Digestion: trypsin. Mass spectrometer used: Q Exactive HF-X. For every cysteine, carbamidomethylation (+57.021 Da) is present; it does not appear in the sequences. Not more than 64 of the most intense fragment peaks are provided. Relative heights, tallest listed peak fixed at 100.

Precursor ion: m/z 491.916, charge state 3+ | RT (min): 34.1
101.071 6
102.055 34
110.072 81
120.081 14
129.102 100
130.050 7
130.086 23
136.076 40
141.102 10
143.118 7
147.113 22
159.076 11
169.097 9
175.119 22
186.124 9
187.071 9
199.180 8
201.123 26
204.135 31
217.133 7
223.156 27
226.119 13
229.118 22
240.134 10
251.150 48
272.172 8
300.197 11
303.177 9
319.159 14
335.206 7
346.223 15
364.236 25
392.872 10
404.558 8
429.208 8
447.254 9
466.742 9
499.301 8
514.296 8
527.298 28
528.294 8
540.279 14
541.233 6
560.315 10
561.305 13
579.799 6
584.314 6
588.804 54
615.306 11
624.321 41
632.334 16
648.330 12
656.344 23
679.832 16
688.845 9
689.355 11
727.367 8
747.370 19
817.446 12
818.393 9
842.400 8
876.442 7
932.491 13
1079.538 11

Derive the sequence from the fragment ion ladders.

From precursor m/z 491.916 and charge 3+, the neutral mass comes to 1472.726 Da.

y series, read from the C-terminus, starting from water plus a proton (19.018):
y1 147.113: +128.095 = K
y2 204.135: +57.022 = G
y3 319.159: +115.024 = D
y4 447.254: +128.095 = K
y5 561.305: +114.051 = N
y6 632.334: +71.029 = A
y7 747.370: +115.036 = D
y8 818.393: +71.023 = A
Step from the final y ion to the whole peptide (MH+): 655.34 = a gap that this step does not resolve

b series, N-terminal residue first, counted from a proton (1.007):
b2 251.150: +250.143 = a gap, perhaps H + L/I
b3 364.236: +113.086 = L/I
b4 527.298: +163.062 = Y
b5 656.344: +129.046 = E
b6 727.367: +71.023 = A
b7 842.400: +115.033 = D

These steps get as far as <250.143>LYEADANKDGK, leaving the gaps open. Mass does not tell L from I, so L stands for either.

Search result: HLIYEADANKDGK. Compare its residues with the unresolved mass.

250.143 Da is HL, whose residues add up to 250.143.
Total: 1472.726 Da calculated, 1472.726 Da from the precursor.

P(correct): 0.99
Peak assignments: imm E = 102.055 | imm H = 110.072 | y1-H2O = 129.102 | y1-NH3 = 130.086 | imm Y = 136.076 | y1 = 147.113 | int. AD-CO = 159.076 | y2-H2O = 186.124 | int. AD = 187.071 | y2 = 204.135 | a2 = 223.156 | b2 = 251.150 | y3 = 319.159 | b3-H2O = 346.223 | b3 = 364.236 | int. DANK = 429.208 | y4 = 447.254 | a4 = 499.301 | b4 = 527.298 | y5 = 561.305 | y6-NH3 = 615.306 | y6 = 632.334 | b5 = 656.344 | b6 = 727.367 | y7 = 747.370 | y8 = 818.393 | b7 = 842.400